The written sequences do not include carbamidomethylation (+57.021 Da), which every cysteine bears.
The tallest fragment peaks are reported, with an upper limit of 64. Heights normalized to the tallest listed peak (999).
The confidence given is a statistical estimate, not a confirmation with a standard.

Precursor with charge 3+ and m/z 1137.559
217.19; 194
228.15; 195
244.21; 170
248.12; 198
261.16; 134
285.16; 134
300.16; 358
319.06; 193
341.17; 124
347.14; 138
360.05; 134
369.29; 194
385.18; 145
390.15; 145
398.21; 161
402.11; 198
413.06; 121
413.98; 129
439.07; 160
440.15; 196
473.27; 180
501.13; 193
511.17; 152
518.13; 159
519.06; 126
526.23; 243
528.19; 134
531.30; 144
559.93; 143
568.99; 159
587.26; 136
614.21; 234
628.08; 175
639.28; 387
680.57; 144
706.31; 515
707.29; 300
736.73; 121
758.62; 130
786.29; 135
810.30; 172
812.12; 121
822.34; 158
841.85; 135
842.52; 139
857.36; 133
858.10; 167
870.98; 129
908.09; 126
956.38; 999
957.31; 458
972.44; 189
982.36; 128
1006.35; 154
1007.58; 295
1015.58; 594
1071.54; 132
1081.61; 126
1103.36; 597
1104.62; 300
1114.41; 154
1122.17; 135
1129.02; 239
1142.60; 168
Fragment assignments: 439.07 -> y3, 956.38 -> y8, 1103.36 -> y9, 526.23 -> b5, 857.36 -> b8, 972.44 -> b9, 1142.60 -> b11, 822.34 -> b16++, 1007.58 -> b20-H2O++, 639.28 -> b6 or y5, 957.31 -> y8 13C
Top hit: KLGNILFADGINESGLSCAALYFPGYAEYEK, very likely, 90%
PTMs: only the fixed ones | Molecular formula: C156H232N36O48S | Bond coverage: 8 of 30 | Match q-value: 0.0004 | Protein's organism: Bacillus subtilis | Observed mass: 3409.655 Da | Order not shown by the fragments: K1-I5, L6-A8, G10-I11, N12-L16, S17-Y22, P24-E28, Y29-K31

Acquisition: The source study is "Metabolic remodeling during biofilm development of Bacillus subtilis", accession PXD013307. Sampled organism(s): Bacillus subtilis subsp. subtilis NCIB 3610 = ATCC 6051 = DSM 10. Sample details: strain: NCIB 3610; material: pellicle biofilm cells; time: 28 h. Proteolytic enzyme: trypsin. These are HCD spectra. The fragment scans are low resolution (about ±0.5 m/z).